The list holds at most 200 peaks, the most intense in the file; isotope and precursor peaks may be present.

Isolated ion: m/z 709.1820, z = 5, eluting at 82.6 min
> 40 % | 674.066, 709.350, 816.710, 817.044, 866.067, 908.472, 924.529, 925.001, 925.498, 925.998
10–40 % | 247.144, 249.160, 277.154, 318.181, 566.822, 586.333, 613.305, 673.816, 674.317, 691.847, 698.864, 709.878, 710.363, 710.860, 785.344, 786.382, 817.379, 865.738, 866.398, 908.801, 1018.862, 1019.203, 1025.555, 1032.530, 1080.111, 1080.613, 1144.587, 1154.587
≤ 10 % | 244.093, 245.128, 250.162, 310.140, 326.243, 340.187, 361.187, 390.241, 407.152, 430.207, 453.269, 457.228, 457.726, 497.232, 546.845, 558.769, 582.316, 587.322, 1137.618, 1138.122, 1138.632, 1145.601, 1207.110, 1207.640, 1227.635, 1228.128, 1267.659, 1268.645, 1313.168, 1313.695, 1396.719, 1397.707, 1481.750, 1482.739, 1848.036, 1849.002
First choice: VLLYLMSPRDPAHTVPELIELLQKGDGNAHSK
Confidence in the match: 90%
Precursor error: -0.7 ppm
Cleavages seen: 9 of 31
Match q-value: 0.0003
Protein: Pumilio homolog 3 (Pum3, Q8BKS9)
Neutral mass: 3540.874 Da
Order not shown by the fragments: V1-L3, Y4-P8, R9-V15, P16-I19, L22-Q23, G25-D26, G27-K32
Labelled peaks: {"326.243": "b3", "340.187": "PEL internal", "390.241": "LLY internal", "453.269": "PELI internal", "457.228": "y9(2+)", "457.726": "y9(2+)+i", "582.316": "PELIE internal", "613.305": "y6", "698.864": "y13(2+)", "785.344": "y8", "925.001": "y17(2+)", "925.498": "y17(2+)+i", "925.998": "y17(2+)+2i", "1154.587": "y11", "1267.659": "y12", "1268.645": "b11-NH3", "1313.168": "y24(2+)", "1396.719": "y13", "1849.002": "y17"}

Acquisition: The sample was obtained from Mus musculus. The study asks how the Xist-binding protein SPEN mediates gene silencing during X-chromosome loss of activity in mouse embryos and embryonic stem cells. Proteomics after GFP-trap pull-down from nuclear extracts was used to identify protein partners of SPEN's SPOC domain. Conditions of this sample: material: nuclear extract; extract: GFP-trap immunoprecipitate. Enzymatic digestion was performed using trypsin. Fragmentation: HCD; instrument: Q Exactive HF-X.